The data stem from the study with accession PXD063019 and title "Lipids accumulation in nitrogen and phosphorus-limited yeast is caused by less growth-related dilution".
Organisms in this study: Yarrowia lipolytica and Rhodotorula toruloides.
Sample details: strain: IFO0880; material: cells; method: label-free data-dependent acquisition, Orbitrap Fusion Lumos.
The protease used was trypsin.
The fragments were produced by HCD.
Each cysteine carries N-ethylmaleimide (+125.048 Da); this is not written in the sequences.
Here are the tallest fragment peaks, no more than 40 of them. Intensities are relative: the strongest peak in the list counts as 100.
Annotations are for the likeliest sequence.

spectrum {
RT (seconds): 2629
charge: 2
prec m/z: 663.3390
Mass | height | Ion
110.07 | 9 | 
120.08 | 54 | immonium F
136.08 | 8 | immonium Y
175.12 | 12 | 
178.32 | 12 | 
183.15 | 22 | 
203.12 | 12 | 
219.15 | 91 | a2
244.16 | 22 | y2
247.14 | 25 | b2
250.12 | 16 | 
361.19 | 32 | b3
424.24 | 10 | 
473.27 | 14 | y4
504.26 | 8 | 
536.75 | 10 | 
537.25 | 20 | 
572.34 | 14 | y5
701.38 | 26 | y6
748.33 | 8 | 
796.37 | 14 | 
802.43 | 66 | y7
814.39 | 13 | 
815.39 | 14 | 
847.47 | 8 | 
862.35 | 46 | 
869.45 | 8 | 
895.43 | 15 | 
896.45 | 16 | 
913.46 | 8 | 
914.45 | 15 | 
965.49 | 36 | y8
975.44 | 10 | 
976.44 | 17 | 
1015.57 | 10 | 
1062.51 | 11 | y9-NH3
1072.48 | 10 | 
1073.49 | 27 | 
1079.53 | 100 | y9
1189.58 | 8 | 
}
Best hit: FVNYTEVTQPK (very high, 99%)
Chemical formula: C61H92N14O19
Error: -2.2 ppm
Share of listed intensity explained: 57%
Bonds covered: 7 of 10
Precursor neutral mass: 1324.663 Da